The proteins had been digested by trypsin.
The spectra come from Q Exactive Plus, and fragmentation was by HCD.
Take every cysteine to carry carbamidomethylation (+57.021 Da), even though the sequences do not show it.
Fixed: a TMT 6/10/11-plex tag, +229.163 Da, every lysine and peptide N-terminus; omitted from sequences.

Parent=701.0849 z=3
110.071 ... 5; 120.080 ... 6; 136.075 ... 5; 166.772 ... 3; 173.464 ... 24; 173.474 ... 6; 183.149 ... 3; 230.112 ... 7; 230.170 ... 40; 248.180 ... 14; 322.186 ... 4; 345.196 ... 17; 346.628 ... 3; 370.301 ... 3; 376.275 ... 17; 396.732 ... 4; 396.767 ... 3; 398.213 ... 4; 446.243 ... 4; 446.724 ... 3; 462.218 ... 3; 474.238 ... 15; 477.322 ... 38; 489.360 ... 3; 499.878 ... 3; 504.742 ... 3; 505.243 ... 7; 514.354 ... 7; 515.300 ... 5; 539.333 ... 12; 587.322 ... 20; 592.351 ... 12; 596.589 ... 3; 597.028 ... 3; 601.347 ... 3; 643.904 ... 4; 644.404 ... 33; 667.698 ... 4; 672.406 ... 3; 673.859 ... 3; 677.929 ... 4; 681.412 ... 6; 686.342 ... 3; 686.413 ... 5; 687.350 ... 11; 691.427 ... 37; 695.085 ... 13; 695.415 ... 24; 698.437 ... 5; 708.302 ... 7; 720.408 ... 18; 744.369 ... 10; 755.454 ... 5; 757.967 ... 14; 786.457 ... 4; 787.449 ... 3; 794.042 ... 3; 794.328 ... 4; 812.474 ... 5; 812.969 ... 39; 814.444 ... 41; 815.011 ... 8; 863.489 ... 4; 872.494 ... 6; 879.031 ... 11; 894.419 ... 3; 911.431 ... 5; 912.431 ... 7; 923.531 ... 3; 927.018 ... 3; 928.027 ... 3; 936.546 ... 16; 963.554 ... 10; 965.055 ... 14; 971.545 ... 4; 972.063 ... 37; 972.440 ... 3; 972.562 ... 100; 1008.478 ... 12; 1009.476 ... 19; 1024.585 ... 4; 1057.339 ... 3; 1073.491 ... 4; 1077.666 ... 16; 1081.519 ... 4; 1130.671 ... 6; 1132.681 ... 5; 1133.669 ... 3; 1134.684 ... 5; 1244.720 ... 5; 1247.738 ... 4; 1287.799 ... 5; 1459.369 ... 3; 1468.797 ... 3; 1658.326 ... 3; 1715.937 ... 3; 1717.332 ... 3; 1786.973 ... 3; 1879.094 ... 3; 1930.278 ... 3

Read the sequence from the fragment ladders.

The precursor m/z of 701.0849 at charge 3+ translates to a neutral mass of 2100.233 Da.

Start at 19.018 (water plus a proton) and follow the y series from the C-terminus:
y1 376.275: +357.257 = K(+229.16)
y2 477.322: +101.047 = T
y3 592.351: +115.029 = D
y4 720.408: +128.057 = Q
y5 1077.666: +357.258 = K(+229.16)
y7 1287.799: +210.133 = tentatively L/I + P, order unknown
Going from the last y ion to the whole peptide (MH+): 813.44 = a stretch of undetermined residues

b series, N-terminal end first, starting from the mass of a proton (1.007):
b1 345.196: +344.189 = D with the terminal +229.16
b2 474.238: +129.042 = E
b3 587.322: +113.084 = L/I
b5 814.444: +227.122 = tentatively A + R, or L/I + N, or Q + V, order unknown
b7 1024.585: +210.141 = tentatively L/I + P, order unknown

Sequence with mass gaps: DEL<gap 227.122><gap 210.141>KQDTK. Any L could be I.

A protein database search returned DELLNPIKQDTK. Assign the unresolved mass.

227.122 = LN (calculated 227.127)
210.141 = PI (calculated 210.137)
Total: 2100.240 Da calculated, 2100.233 Da from the precursor.

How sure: very strong, 99%
Assignments: whole tag 230.170, b(1) 345.196, y(1) 376.275, a(2) 446.243, b(2) 474.238, y(2) 477.322, y(5)++ 539.333, b(3) 587.322, y(3) 592.351, int KQD 601.347, y(7)++ 644.404, b(8)++ 691.427, precursor-H2O+++ 695.085, precursor-NH3+++ 695.415, y(4) 720.408, b(9)++ 755.454, y(9)++ 757.967, a(5) 786.457, b(10)++ 812.969, b(5) 814.444, b(11)++ 863.489, y(11)++ 879.031, b(7) 1024.585, y(5) 1077.666, y(7) 1287.799